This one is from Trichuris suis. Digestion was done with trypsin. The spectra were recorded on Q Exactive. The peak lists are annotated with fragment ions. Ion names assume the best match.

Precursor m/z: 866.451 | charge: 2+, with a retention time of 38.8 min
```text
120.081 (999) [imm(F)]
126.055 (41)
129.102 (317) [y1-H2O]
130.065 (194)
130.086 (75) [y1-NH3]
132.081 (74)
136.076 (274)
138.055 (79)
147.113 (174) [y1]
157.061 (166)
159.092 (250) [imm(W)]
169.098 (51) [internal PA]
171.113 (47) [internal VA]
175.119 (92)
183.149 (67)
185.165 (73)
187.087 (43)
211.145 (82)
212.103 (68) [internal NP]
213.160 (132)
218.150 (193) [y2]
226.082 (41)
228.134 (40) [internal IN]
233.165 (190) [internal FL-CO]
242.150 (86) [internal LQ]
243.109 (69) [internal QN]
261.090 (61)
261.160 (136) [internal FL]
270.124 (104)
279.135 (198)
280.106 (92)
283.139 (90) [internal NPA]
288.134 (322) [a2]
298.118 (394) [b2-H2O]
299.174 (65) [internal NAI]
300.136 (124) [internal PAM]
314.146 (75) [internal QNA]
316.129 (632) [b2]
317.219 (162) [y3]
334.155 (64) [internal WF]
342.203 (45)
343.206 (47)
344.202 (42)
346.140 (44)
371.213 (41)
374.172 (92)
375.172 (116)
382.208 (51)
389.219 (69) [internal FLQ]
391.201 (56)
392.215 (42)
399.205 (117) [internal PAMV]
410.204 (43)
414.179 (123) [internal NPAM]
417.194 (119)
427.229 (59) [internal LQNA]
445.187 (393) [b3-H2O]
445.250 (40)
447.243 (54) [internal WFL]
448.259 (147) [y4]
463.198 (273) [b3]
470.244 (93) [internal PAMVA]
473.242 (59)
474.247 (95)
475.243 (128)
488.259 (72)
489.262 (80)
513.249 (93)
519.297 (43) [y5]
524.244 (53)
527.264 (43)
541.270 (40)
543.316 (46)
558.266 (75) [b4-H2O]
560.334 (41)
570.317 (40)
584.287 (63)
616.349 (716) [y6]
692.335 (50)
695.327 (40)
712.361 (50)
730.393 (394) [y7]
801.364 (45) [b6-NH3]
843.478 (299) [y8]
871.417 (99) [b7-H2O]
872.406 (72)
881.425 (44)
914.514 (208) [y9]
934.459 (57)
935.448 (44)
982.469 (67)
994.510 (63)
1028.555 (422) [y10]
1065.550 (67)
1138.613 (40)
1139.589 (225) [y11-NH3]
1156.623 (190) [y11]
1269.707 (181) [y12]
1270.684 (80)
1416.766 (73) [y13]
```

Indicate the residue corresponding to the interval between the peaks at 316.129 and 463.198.
The spacing comes out at 147.069. That corresponds to phenylalanine (F), residue mass 147.068.

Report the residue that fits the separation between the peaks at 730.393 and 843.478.
The residue matching the gap of 113.085 is leucine or isoleucine (L/I), residue mass 113.084.

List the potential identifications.
EWFLQNAINPAMVAK, confident

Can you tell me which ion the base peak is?
For m/z 120.081, the assignment is imm(F): the immonium ion of phenylalanine.

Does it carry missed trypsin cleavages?
Count: 0.

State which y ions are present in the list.
y1, y2, y3, y4, y5, y6, y7, y8, y9, y10, y11, y12 and y13.

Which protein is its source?
Glucose-6-phosphate isomerase (M513_06373, A0A085M671), residues 377 to 391.